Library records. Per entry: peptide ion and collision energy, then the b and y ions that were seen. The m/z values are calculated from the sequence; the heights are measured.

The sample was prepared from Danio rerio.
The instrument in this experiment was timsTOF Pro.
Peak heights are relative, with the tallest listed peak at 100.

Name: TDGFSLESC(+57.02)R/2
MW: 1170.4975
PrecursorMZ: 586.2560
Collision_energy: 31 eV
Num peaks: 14
217.082 13 b2
274.103 53 b3
335.150 17 y2
421.172 22 b4
422.182 33 y3
508.204 15 b5
551.224 100 y4
621.288 11 b6
664.308 48 y5
750.330 4 b7
751.340 30 y6
898.409 11 y7
955.430 9 y8
1070.457 10 y9

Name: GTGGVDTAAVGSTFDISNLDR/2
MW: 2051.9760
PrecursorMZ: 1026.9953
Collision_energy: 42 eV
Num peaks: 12
372.188 74 b5
487.215 26 b6
517.273 26 y4
588.262 85 b7
604.305 56 y5
659.299 62 b8
717.389 23 y6
730.337 100 b9
829.405 85 b10
886.427 26 b11
979.484 23 y8
1224.585 100 y11

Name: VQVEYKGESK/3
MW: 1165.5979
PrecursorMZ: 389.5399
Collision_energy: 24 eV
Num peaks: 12
228.134 8 b2
234.145 9 y2
356.187 49 y6²⁺
363.187 35 y3
420.209 72 y4
420.709 82 y7²⁺
470.243 34 y8²⁺
534.272 26 y9²⁺
548.304 100 y5
711.367 44 y6
840.410 31 y7
939.478 40 y8

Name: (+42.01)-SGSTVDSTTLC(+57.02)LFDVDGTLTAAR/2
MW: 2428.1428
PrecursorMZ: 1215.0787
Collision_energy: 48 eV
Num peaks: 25
246.156 81 y2
274.103 43 b3
317.193 26 y3
375.151 71 b4
418.241 60 y4
474.219 94 b5
531.325 45 y5
589.246 71 b6
632.373 54 y6
676.278 82 b7
689.394 56 y7
777.326 30 b8
804.421 79 y8
878.374 44 b9
903.489 9 y9
991.458 56 b10
1018.516 100 y10
1151.489 29 b11
1165.585 12 y11
1264.573 10 b12
1278.669 41 y12
1411.641 11 b13
1438.699 10 y13
1551.784 23 y14
1652.831 11 y15